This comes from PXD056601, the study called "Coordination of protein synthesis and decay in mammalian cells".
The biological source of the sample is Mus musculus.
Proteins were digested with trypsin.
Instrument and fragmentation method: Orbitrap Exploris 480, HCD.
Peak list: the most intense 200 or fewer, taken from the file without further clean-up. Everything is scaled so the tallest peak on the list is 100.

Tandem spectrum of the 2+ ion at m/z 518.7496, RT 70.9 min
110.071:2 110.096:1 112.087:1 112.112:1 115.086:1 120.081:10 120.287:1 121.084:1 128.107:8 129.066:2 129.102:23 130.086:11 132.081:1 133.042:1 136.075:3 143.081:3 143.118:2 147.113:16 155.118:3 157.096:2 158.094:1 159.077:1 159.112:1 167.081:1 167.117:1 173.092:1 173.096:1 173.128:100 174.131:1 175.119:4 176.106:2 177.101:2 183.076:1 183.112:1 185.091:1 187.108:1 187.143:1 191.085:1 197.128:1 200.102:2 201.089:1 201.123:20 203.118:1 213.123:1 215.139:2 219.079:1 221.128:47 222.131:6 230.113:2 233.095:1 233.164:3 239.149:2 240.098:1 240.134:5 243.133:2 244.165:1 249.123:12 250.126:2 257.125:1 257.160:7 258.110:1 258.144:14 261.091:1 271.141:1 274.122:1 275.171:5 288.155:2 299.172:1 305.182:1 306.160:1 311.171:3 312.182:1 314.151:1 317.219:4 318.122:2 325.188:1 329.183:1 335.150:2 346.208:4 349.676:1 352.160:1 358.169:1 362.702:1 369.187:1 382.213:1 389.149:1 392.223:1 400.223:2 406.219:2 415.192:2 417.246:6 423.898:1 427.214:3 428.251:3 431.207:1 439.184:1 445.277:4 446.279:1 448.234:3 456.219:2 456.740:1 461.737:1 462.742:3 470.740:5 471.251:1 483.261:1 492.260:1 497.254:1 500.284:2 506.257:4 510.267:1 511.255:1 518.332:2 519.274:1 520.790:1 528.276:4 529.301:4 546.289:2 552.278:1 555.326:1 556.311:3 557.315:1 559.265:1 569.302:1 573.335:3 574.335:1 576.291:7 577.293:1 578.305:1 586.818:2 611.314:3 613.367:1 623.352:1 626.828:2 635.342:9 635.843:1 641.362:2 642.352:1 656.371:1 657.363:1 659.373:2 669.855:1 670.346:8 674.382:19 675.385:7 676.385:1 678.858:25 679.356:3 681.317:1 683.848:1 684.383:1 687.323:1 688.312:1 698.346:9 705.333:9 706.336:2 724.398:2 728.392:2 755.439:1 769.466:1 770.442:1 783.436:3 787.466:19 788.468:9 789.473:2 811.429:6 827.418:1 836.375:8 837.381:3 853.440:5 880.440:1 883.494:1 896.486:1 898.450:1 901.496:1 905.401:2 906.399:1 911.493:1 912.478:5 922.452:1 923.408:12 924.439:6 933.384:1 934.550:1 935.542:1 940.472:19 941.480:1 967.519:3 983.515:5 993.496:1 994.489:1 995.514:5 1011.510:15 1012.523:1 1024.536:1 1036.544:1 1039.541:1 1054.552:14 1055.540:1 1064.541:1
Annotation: 112.087 immonium R-NH3, 133.042 immonium C(cam), 158.094 y1-NH3+, 173.128 a2+, 174.131 a2+ 13C, 175.119 y1+, 183.112 b2-H2O+, 201.123 b2+, 314.151 b3-H2O+, 318.122 y2-NH3+, 335.150 y2+, 389.149 internal-MEQ, 431.207 y3-NH3+, 448.234 y3+, 559.265 y4-NH3+, 576.291 y4+, 577.293 y4+ 13C, 687.323 y5-H2O+, 688.312 y5-NH3+, 705.333 y5+, 706.336 y5+ 13C, 836.375 y6+, 837.381 y6+ 13C, 905.401 y7-H2O+, 906.399 y7-H2O+ 13C, 923.408 y7+
Suggested sequence: LSMEQIC[+57.0215]R (99%)
Mods: carbamidomethylation on C7 | Calculated mass: 1035.4841 Da | Error: +0.5 ppm | Cleavages seen: 7 of 7 | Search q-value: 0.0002 | Species: Mus musculus | Precursor neutral mass: 1035.485 Da
Looks chimeric with: TVSPDRLELEAAQK, 3+, precursor 519.61. Ions: 147.113 y1+, 275.171 y2+, 288.155 b3+, 346.208 y3+, 417.246 y4+, 546.289 y5+, 659.373 y6+, 901.496 y8+